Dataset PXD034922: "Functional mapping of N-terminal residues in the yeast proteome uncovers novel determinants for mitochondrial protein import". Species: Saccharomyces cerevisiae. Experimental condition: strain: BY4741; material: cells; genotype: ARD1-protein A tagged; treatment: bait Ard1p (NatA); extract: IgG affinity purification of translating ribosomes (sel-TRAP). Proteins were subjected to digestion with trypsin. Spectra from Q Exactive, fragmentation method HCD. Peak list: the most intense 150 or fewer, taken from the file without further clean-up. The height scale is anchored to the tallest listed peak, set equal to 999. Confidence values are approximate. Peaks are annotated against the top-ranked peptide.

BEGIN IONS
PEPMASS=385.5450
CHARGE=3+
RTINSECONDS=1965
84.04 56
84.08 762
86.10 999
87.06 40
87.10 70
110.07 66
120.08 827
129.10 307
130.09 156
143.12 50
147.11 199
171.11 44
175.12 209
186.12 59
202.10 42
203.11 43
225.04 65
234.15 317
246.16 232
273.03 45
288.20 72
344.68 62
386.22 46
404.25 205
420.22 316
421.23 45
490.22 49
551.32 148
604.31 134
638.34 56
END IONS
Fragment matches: 147.11 is y1; 234.15 is y2; 404.25 is y4; 551.32 is y5; 638.34 is y6; 186.12 is b2; 420.22 is b4; 604.31 is b6; 129.10 is y1-H2O; 130.09 is y1-NH3; 202.10 is b4-NH3^2; 143.12 is internal-GL-CO; 171.11 is internal-GL; 84.08 is imm K-NH3; 86.10 is imm L/I; 120.08 is imm F; 87.10 is imm L/I 13C
Leading candidate: KGSFPSFGLSK
Confidence: very high
Modifications: none
Chemical formula: C54H83N13O15
Monoisotopic mass: 1153.6132 Da
Share of listed intensity explained: 82%
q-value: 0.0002
Source protein: ATP-dependent RNA helicase DBP10 (DBP10, Q12389)
Residues: 136-146
Observed mass: 1153.613 Da
Residues whose order the peaks leave open: K1-G2, S3-F4, G8-L9